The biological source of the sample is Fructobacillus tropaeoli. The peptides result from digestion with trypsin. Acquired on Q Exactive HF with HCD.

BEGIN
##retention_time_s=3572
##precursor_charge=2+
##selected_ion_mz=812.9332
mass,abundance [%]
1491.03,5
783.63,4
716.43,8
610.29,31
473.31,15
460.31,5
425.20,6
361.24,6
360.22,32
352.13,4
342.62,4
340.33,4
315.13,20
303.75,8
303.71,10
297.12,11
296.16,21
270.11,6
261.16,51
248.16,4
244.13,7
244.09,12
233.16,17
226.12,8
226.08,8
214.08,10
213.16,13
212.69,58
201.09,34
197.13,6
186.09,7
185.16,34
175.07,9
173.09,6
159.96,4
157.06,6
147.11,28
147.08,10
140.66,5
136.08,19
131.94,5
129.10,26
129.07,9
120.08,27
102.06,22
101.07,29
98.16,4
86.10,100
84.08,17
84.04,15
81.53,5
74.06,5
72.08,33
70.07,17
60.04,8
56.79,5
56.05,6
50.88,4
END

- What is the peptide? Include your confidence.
  [-17.0265]-QIAENAGLEGSVIVNK (confidence 99%)

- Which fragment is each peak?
  86.10 = immonium L/I; 261.16 = y2+; 72.08 = immonium V; 360.22 = y3+; 610.29 = b6+; 101.07 = immonium Q; 147.11 = y1+; 129.10 = y1-H2O+; 102.06 = immonium E; 296.16 = b3+; 315.13 = internal AEN; 84.08 = immonium K-NH3; 473.31 = y4+; 84.04 = a1+; 297.12 = internal AEN-H2O; 60.04 = immonium S; 716.43 = y7+; 244.13 = y2-NH3+; 425.20 = b4+; 197.13 = a2+

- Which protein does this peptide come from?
  Chaperonin GroEL (groEL, A0A3F3GZF0), residues 450 to 465.

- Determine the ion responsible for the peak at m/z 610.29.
  That peak, m/z 610.29, is b6+: the first 6 residues (QIAENA), charge 1+.

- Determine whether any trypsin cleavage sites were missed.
  No site was missed.